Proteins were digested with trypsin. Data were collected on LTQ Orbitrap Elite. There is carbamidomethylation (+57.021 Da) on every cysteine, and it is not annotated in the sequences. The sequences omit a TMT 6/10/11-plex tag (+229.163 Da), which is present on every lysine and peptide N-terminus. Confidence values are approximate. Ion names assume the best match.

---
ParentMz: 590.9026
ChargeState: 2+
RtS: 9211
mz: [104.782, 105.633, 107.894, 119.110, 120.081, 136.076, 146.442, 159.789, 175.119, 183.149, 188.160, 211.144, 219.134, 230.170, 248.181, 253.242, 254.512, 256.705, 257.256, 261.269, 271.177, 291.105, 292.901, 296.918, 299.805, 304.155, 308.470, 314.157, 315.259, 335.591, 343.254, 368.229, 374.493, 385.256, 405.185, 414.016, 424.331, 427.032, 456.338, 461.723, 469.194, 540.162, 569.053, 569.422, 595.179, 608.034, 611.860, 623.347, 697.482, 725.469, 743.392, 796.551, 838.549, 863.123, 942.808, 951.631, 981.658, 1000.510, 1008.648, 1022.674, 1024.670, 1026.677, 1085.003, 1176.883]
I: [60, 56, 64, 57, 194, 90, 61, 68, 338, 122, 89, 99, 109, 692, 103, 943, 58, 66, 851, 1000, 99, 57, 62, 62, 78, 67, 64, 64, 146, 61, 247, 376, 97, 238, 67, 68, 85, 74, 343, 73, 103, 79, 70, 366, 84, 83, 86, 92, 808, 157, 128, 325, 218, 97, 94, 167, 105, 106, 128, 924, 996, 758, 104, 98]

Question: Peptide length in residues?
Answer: 8 residues long.

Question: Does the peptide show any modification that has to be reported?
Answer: No modifications to list.

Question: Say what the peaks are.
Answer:
mz,ion
175.119,y1
385.256,y3
725.469,y6
838.549,y7
343.254,b1
456.338,b2
569.422,b3
697.482,b4
796.551,b5
271.177,y2-17
368.229,y3-17
315.259,a1
230.170,cleaved tag

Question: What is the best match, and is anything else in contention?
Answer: LILQVPLR
Certainty: high, 99%